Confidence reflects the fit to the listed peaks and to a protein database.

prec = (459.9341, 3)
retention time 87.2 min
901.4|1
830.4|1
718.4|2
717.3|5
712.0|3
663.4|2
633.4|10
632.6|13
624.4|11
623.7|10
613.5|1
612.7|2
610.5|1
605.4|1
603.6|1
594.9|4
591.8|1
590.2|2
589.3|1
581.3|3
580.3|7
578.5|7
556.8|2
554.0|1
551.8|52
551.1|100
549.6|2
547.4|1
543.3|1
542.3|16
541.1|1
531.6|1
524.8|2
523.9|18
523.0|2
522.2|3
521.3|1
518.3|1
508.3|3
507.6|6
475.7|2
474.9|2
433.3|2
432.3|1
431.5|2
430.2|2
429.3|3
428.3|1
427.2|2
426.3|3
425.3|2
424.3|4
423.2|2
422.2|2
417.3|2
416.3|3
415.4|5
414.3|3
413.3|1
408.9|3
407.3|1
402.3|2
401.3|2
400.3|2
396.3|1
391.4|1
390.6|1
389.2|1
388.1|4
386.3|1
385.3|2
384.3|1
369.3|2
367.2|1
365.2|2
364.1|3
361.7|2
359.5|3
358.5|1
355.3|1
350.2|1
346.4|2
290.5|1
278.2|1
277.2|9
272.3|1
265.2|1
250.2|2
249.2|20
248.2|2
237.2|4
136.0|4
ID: LYSLALHPNAFK(+4), 99%
PTMs: a SILAC label on K12; Formula: C66H96[2H]4N16O16; Cleavages seen: 5 of 11; Species: Homo sapiens; Order not fixed by the main ion series: L4-L6, P8-K12
Matched peaks:
580.3,y5
717.3,y6
551.1,y10++
632.6,y11++
277.2,b2
364.1,b3
542.3,y10-H2O++
623.7,y11-H2O++
249.2,a2
136.0,Y immonium
581.3,y5 M+1
718.4,y6 M+1

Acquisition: Species: Homo sapiens. SILAC-labelled (light/medium/heavy) RPE-1 cells lysed in NP40 buffer; GFP nanotrap immunoisolation; pooled beads eluted in LDS buffer; SDS-PAGE separation; LC-MS/MS on LTQ Orbitrap Velos. Conditions of this sample: strain: RPE-1; material: cell lysate; extract: GFP nanotrap immunoprecipitation; silac channels: GFP (light), GFP-SNX3 (medium), GFP-SNX12 (heavy). For digestion, trypsin was used. Which instrument and fragmentation? LTQ Orbitrap Velos and CID. Expect fragment mass errors of up to 0.5 m/z.